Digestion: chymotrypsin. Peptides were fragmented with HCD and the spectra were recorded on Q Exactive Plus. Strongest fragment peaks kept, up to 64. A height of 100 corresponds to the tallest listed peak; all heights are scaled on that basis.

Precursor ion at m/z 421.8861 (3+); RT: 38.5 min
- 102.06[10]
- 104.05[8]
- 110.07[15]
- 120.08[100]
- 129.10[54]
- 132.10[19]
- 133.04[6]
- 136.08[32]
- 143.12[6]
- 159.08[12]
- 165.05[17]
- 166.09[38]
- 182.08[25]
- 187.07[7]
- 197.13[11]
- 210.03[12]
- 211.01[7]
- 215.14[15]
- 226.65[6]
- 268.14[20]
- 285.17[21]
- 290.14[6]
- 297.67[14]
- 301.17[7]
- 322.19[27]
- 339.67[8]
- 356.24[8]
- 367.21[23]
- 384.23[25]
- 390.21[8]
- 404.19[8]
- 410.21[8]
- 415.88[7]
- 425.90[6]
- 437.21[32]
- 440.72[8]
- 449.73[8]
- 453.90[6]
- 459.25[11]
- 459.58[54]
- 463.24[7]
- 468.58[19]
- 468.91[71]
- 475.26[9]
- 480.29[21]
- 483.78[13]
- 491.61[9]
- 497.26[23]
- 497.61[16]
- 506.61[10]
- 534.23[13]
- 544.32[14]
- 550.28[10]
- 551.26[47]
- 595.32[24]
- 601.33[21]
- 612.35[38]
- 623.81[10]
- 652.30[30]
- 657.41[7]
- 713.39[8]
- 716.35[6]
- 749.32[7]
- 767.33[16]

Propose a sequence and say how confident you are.
QRVLDTNDRF 99%

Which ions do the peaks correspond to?
y1+ 166.09
y2+ 322.19
y3+ 437.21
y4+ 551.26
y5+ 652.30
y6+ 767.33
b2+ 285.17
b3+ 384.23
b5+ 612.35
b6+ 713.39
y4-NH3+ 534.23
y6-H2O+ 749.32
b2-NH3+ 268.14
b3-NH3+ 367.21
b4-NH3+ 480.29
b5-NH3+ 595.32
b5-H2O++ 297.67
a3+ 356.24
prec-H2O+++ 415.88
immonium F 120.08

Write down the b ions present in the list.
b2, b3, b5 and b6.

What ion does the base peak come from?
m/z 120.08 is assigned as immonium F, that is, the immonium ion of phenylalanine.